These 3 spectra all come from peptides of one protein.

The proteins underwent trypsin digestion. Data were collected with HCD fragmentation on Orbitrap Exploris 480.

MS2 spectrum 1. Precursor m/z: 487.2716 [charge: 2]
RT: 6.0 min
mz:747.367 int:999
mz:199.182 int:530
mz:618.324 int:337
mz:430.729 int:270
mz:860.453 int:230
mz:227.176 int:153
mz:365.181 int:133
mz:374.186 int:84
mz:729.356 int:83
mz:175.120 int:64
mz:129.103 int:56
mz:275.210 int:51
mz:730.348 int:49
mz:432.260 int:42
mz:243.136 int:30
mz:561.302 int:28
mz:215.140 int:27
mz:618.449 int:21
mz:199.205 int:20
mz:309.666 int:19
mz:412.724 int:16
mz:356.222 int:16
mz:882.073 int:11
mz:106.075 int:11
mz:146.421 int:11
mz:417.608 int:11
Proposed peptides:
* IIEGEKER (99%)
Assignments:
mz:747.367 int:999 (y6)
mz:199.182 int:530 (a2)
mz:618.324 int:337 (y5)
mz:430.729 int:270 (y7++)
mz:860.453 int:230 (y7)
mz:227.176 int:153 (b2)
mz:365.181 int:133 (y6-H2O++)
mz:374.186 int:84 (y6++)
mz:729.356 int:83 (y6-H2O)
mz:175.120 int:64 (y1)
mz:129.103 int:56 (n/a)
mz:275.210 int:51 (n/a)
mz:730.348 int:49 (n/a)
mz:432.260 int:42 (y3)
mz:243.136 int:30 (int(IE))
mz:561.302 int:28 (y4)
mz:215.140 int:27 (int(IE-CO))
mz:618.449 int:21 (n/a)
mz:199.205 int:20 (n/a)
mz:309.666 int:19 (y5++)
mz:412.724 int:16 (n/a)
mz:356.222 int:16 (b3)
mz:882.073 int:11 (n/a)
mz:106.075 int:11 (n/a)
mz:146.421 int:11 (n/a)
mz:417.608 int:11 (n/a)

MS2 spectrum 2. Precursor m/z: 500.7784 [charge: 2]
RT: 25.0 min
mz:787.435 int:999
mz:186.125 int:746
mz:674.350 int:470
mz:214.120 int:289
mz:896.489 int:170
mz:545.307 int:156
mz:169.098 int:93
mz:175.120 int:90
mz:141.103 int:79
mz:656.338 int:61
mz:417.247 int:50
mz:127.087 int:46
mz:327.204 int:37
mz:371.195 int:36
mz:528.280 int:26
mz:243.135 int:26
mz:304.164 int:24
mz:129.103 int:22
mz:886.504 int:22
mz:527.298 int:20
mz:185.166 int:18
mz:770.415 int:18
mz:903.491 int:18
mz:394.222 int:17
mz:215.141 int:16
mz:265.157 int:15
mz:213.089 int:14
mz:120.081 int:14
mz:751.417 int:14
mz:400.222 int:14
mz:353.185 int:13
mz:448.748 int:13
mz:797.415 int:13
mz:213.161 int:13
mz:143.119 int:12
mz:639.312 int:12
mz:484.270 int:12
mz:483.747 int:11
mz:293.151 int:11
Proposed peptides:
* NVIEQLER (99%)
Assignments:
mz:787.435 int:999 (y6)
mz:186.125 int:746 (a2)
mz:674.350 int:470 (y5)
mz:214.120 int:289 (b2)
mz:896.489 int:170 (n/a)
mz:545.307 int:156 (y4)
mz:169.098 int:93 (n/a)
mz:175.120 int:90 (y1)
mz:141.103 int:79 (n/a)
mz:656.338 int:61 (y5-H2O)
mz:417.247 int:50 (y3)
mz:127.087 int:46 (n/a)
mz:327.204 int:37 (b3)
mz:371.195 int:36 (int(IEQ))
mz:528.280 int:26 (y4-NH3)
mz:243.135 int:26 (int(IE))
mz:304.164 int:24 (y2)
mz:129.103 int:22 (n/a)
mz:886.504 int:22 (y7)
mz:527.298 int:20 (y4-H2O)
mz:185.166 int:18 (int(VI-CO))
mz:770.415 int:18 (y6-NH3)
mz:903.491 int:18 (n/a)
mz:394.222 int:17 (y6++)
mz:215.141 int:16 (int(IE-CO))
mz:265.157 int:15 (n/a)
mz:213.089 int:14 (n/a)
mz:120.081 int:14 (n/a)
mz:751.417 int:14 (n/a)
mz:400.222 int:14 (y3-NH3)
mz:353.185 int:13 (int(IEQ-H2O))
mz:448.748 int:13 (n/a)
mz:797.415 int:13 (n/a)
mz:213.161 int:13 (int(VI))
mz:143.119 int:12 (n/a)
mz:639.312 int:12 (n/a)
mz:484.270 int:12 (n/a)
mz:483.747 int:11 (n/a)
mz:293.151 int:11 (n/a)

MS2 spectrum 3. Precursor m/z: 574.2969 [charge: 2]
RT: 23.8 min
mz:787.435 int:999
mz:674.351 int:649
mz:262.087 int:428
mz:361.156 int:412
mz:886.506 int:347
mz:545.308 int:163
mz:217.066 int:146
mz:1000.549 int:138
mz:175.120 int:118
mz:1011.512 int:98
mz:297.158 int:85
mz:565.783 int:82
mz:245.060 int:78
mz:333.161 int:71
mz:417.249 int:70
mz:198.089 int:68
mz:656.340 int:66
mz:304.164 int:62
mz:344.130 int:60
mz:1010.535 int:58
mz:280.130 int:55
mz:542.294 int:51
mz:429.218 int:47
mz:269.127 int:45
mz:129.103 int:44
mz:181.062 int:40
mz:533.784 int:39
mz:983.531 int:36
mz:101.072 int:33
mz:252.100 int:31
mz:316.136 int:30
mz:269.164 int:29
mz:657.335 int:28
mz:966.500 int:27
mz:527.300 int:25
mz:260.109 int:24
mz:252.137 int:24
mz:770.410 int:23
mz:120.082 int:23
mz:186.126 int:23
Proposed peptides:
* M(+15.99)NVIEQLER (99%)
Assignments:
mz:787.435 int:999 (y6)
mz:674.351 int:649 (y5)
mz:262.087 int:428 (b2)
mz:361.156 int:412 (b3)
mz:886.506 int:347 (y7)
mz:545.308 int:163 (y4)
mz:217.066 int:146 (n/a)
mz:1000.549 int:138 (y8)
mz:175.120 int:118 (y1)
mz:1011.512 int:98 (n/a)
mz:297.158 int:85 (b3-CH4SO)
mz:565.783 int:82 (prec-NH3++)
mz:245.060 int:78 (b2-NH3)
mz:333.161 int:71 (a3)
mz:417.249 int:70 (y3)
mz:198.089 int:68 (b2-CH4SO)
mz:656.340 int:66 (y5-H2O)
mz:304.164 int:62 (y2)
mz:344.130 int:60 (b3-NH3)
mz:1010.535 int:58 (n/a)
mz:280.130 int:55 (n/a)
mz:542.294 int:51 (prec-CH4SO++)
mz:429.218 int:47 (n/a)
mz:269.127 int:45 (n/a)
mz:129.103 int:44 (n/a)
mz:181.062 int:40 (n/a)
mz:533.784 int:39 (n/a)
mz:983.531 int:36 (y8-NH3)
mz:101.072 int:33 (immonium Q)
mz:252.100 int:31 (n/a)
mz:316.136 int:30 (n/a)
mz:269.164 int:29 (n/a)
mz:657.335 int:28 (n/a)
mz:966.500 int:27 (n/a)
mz:527.300 int:25 (y4-H2O)
mz:260.109 int:24 (n/a)
mz:252.137 int:24 (n/a)
mz:770.410 int:23 (y6-NH3)
mz:120.082 int:23 (n/a)
mz:186.126 int:23 (n/a)

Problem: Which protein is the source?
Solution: Large ribosomal subunit protein bL19 (rplS, A0A4P6HJE3, Solidesulfovibrio carbinolicus).

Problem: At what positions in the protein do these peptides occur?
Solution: MNVIEQLER (1-9), NVIEQLER (2-9), IIEGEKER (31-38).

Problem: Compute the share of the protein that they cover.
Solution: Residues covered: 17; residues in the protein: 116; coverage: 15%.